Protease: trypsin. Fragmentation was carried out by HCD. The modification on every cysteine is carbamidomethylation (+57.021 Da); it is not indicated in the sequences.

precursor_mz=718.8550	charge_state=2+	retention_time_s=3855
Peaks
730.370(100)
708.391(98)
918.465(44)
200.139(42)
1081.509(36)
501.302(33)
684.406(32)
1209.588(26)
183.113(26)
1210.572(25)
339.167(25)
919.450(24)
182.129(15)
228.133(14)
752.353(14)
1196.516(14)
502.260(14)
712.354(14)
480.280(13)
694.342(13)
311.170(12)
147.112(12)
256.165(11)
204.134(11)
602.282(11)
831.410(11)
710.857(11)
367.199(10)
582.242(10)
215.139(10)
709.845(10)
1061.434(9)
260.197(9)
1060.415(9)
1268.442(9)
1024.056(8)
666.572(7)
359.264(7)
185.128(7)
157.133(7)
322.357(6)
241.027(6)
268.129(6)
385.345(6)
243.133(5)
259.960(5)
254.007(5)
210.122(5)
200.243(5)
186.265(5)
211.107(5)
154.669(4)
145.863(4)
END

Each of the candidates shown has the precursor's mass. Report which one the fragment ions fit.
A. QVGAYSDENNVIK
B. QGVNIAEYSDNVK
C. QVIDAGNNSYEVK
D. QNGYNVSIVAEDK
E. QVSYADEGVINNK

QVGAYSDENNVIK, listed as A.

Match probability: 99%
Matched peaks: y1 = 147.112 | a2 = 200.139 | b2-H2O = 210.122 | b2-NH3 = 211.107 | b2 = 228.133 | y2 = 260.197 | b3-NH3 = 268.129 | b4-NH3 = 339.167 | y3 = 359.264 | precursor-H2O 2+ = 709.845 | y7 = 831.410 | y8 = 918.465 | b10-H2O = 1060.415 | b10-NH3 = 1061.434 | y9 = 1081.509 | y11 = 1209.588